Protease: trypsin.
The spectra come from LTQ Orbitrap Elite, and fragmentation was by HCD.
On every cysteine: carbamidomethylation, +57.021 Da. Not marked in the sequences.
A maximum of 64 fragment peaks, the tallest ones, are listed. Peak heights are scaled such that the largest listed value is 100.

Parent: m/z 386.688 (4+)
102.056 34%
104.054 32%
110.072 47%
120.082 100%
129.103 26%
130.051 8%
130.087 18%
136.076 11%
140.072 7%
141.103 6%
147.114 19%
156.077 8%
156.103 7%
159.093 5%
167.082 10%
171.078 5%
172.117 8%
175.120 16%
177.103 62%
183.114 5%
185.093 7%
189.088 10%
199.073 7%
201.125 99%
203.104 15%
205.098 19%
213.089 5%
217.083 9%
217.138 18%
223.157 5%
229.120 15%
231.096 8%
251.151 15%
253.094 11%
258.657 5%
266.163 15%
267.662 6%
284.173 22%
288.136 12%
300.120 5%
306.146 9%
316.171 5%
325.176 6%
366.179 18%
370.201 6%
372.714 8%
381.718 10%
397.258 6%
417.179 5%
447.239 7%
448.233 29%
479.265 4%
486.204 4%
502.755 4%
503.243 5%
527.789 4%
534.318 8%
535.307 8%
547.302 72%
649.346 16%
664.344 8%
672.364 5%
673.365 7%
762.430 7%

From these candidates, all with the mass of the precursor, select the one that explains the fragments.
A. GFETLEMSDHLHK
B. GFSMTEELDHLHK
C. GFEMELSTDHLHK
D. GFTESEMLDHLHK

(D)
The number of matched b and y ions is 8 for A, 10 for B, 8 for C and 12 for D.

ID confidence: 99%
Fragment assignments:
y1 147.114
y2 284.173
y3 397.258
y4 534.318
y4++ 267.662
y5 649.346
y5++ 325.176
y6 762.430
y6++ 381.718
y7++ 447.239
b2 205.098
b3 306.146
y1-H2O 129.103
y1-NH3 130.087
y2-H2O 266.163
y5-H2O++ 316.171
y6-H2O++ 372.714
y8-H2O++ 502.755
y8-NH3++ 503.243
b3-H2O 288.136
b4-H2O 417.179
a2 177.103
internal ES-CO 189.088
internal ES-H2O 199.073
internal LD-CO 201.125
internal ES 217.083
internal HL-CO 223.157
internal LD 229.120
internal HL 251.151
internal DH 253.094
internal LDH 366.179
internal LDHL 479.265
imm E 102.056
imm M 104.054
imm H 110.072
imm F 120.082